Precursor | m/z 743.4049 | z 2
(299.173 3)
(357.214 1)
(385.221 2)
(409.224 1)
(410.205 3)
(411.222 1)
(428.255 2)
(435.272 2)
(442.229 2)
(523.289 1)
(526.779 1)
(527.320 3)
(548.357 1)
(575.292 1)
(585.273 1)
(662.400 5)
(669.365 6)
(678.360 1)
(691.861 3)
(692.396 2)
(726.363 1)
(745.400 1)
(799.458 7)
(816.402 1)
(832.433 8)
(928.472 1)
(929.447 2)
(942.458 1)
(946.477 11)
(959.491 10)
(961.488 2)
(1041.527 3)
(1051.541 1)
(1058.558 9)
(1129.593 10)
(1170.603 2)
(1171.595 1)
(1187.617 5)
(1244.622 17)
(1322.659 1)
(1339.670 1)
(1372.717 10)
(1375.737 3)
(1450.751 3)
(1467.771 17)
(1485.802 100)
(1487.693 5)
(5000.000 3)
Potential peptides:
  LKDAVC(cam)HNLLFR (very strong)
Mods: carbamidomethylation on C6
Formula: C66H108N20O17S
Calculated mass: 1484.7922 Da
Neutral mass: 1484.795 Da
Order taken from the database: L10-R12
What each peak is:
357.21 b(3)
411.22 b(4)-NH3
428.26 b(4)
435.27 y(3)
527.32 b(5)
548.36 y(4)
662.40 y(5)
799.46 y(6)
942.46 y(7)-NH3
959.49 y(7)
1041.53 y(8)-NH3
1051.54 b(9)
1058.56 y(8)
1129.59 y(9)
1244.62 y(10)
1372.72 y(11)
1485.80 precursor

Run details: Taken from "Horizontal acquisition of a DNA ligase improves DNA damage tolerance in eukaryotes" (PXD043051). The sample derives from Adineta vaga. Proteins were cut into peptides with trypsin. Instrument for these spectra: timsTOF Pro.